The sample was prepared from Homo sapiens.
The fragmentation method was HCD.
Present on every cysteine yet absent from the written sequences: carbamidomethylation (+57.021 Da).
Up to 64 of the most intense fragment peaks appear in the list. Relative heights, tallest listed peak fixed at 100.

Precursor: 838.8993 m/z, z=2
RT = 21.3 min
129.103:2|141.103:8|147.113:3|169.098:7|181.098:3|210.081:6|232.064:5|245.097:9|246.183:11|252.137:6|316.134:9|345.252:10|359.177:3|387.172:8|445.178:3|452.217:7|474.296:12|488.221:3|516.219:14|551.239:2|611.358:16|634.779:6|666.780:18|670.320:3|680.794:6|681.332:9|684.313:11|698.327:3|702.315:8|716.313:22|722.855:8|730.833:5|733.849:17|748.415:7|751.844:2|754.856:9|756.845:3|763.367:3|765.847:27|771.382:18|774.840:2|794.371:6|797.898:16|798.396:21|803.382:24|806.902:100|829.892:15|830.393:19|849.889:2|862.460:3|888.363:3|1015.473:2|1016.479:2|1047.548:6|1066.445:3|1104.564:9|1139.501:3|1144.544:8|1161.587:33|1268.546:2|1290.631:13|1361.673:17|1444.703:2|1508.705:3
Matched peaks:
129.10  y1-H2O
141.10  a2
147.11  y1
169.10  b2
245.10  int(PM(ox))
246.18  y2
252.14  b3-CH4SO
316.13  b3
345.25  y3
359.18  a4
387.17  b4
445.18  int(PM(ox)AE)
452.22  b5-CH4SO
474.30  y4
488.22  a5
516.22  b5
611.36  y5
666.78  b13++
681.33  y13++
716.31  b14++
722.86  y14-CH4SO++
748.42  y6
754.86  y14++
756.85  b15-H2O++
765.85  b15++
771.38  y15-CH4SO++
794.37  y15-H2O++
803.38  y15++
806.90  prec-CH4SO++
829.89  prec-H2O++
830.39  prec-NH3++
862.46  y7
1047.55  y9
1066.45  b11
1104.56  y10
1139.50  b12-CH4SO
1161.59  y11
1268.55  b13-CH4SO
1290.63  y12
1361.67  y13
1444.70  y14-CH4SO
1508.71  y14
Ranking: {"APM(ox)AEGGGQNHHEVVK": "99%"}
PTMs: oxidation on M3; Calculated mass: 1675.7737 Da; Precursor mass error: +6.2 ppm; Share of listed intensity explained: 79%; From protein: Vascular endothelial growth factor A, long form (VEGFA, P15692)